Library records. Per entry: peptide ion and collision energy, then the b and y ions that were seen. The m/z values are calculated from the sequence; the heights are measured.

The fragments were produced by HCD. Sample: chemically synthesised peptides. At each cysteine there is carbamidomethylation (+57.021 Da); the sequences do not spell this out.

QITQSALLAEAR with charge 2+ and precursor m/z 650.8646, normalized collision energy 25
175.119 5 y1
242.150 43 b2
246.156 20 y2
343.198 16 b3
375.199 21 y3
446.236 47 y4
471.256 7 b4
479.769 8 y9(2+)
530.293 13 y10(2+)
558.288 4 b5
559.320 48 y5
629.325 4 b6
672.404 47 y6
742.409 8 b7
743.441 42 y7
830.473 71 y8
855.493 3 b8
926.531 1 b9
958.532 28 y9
1059.579 100 y10
1172.663 3 y11

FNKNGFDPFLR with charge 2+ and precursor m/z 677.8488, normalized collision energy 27
175.119 10 y1
262.119 14 b2
288.203 2 y2
390.214 9 b3
504.257 15 b4
532.324 100 y4
547.293 46 y9(2+)
561.278 3 b5
604.315 16 y10(2+)
647.351 11 y5
708.346 2 b6
794.420 7 y6
823.373 26 b7
851.441 32 y7
965.484 54 y8
1093.579 10 y9
1180.579 2 b10

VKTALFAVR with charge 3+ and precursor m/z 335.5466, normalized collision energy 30
173.116 2 y3(2+)
175.119 38 y1
228.171 4 b2
246.650 5 y4(2+)
274.187 33 y2
329.218 1 b3
345.224 100 y3
400.255 7 b4
492.293 52 y4
513.340 6 b5
605.377 3 y5
676.414 3 y6
777.462 3 y7

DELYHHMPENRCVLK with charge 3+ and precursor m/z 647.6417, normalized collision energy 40
147.113 64 y1
245.077 100 b2
260.197 14 y2
358.161 18 b3
508.271 7 y8(2+)
519.296 7 y4
573.792 4 y9(2+)
642.321 5 y10(2+)
658.283 15 b5
710.850 5 y11(2+)
711.815 4 b11(2+)
789.440 10 y6
792.382 4 y12(2+)
795.342 13 b6
918.483 4 y7
926.383 4 b7
1015.535 53 y8
1146.576 14 y9
1283.635 7 y10

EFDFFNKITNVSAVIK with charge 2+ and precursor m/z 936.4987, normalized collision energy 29
147.113 76 y1
260.197 83 y2
359.265 24 y3
392.145 43 b3
430.302 20 y4
517.334 57 y5
539.214 19 b4
667.396 27 y12(2+)
721.851 18 b12(2+)
740.930 83 y13(2+)
798.443 45 y14(2+)
831.493 100 y8
871.977 21 y15(2+)
944.578 85 y9
1041.504 25 b8
1072.672 38 y10
1186.715 57 y11
1333.784 26 y12
1612.801 32 b14

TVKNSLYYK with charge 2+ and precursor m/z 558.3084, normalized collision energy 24
147.113 13 y1
201.123 27 b2
310.176 15 y2
329.218 2 b3
443.261 4 b4
458.250 100 y7(2+)
473.239 6 y3
507.785 13 y8(2+)
586.324 2 y4
643.377 3 b6
673.356 6 y5
787.398 29 y6
806.441 7 b7
915.493 50 y7
969.504 4 b8

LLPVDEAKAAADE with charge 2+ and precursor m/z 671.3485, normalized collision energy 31
148.060 8 y1
227.175 11 b2
263.087 10 y2
324.228 1 b3
334.124 3 y3
405.162 1 y4
476.199 1 y5
558.264 100 y11(2+)
604.294 5 y6
614.806 3 y12(2+)
675.331 6 y7
804.373 4 y8
919.400 23 y9
1018.469 6 y10
1115.521 12 y11